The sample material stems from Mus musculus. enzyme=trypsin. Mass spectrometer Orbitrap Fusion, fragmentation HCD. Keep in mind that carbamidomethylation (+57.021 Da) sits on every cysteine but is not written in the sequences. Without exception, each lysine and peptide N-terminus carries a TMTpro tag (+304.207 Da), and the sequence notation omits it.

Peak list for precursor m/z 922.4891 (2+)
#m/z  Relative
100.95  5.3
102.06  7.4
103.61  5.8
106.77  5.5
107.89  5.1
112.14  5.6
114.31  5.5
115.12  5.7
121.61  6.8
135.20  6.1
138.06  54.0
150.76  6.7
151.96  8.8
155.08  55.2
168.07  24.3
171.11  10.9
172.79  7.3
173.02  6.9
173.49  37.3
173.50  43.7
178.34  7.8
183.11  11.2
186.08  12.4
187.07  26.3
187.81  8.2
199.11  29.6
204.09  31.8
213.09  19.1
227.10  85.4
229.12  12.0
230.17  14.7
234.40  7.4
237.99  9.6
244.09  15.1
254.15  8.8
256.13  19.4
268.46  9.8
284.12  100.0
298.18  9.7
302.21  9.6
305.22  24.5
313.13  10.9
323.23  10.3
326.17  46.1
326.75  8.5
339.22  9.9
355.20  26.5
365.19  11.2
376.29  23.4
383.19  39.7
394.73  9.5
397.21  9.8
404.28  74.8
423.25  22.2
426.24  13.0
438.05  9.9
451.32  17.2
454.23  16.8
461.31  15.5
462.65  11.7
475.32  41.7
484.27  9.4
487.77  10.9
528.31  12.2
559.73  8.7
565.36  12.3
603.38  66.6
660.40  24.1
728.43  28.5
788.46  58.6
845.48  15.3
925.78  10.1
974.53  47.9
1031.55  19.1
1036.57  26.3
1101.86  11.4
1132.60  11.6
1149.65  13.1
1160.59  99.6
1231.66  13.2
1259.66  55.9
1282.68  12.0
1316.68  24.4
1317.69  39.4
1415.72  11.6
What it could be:
1. VAQGQGEGEVGPEVAL: 99%
Modifications: only the fixed ones
Intensity explained: 46%
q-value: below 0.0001
Protein: NADH dehydrogenase [ubiquinone] 1 beta subcomplex subunit 7 (Ndufb7, Q9CR61)
Residues: 122-137
Species: Mus musculus
Measured neutral mass: 1842.964 Da
Order not shown by the fragments: P12-E13, V14-L16
Marked peaks: {"284.12": "int. GPE", "1160.59": "b9", "404.28": "b1", "603.38": "b3", "788.46": "b5", "1259.66": "b10", "974.53": "b7", "326.17": "int. PEV", "475.32": "b2", "383.19": "int. EVGP", "305.22": "tag ion", "1316.68": "b11", "660.40": "b4", "376.29": "a1", "1031.55": "b8", "845.48": "b6", "244.09": "int. GEG", "1231.66": "a10", "528.31": "y5", "1132.60": "a9", "397.21": "int. PEVA", "302.21": "y3", "254.15": "int. VGP", "102.06": "E immonium"}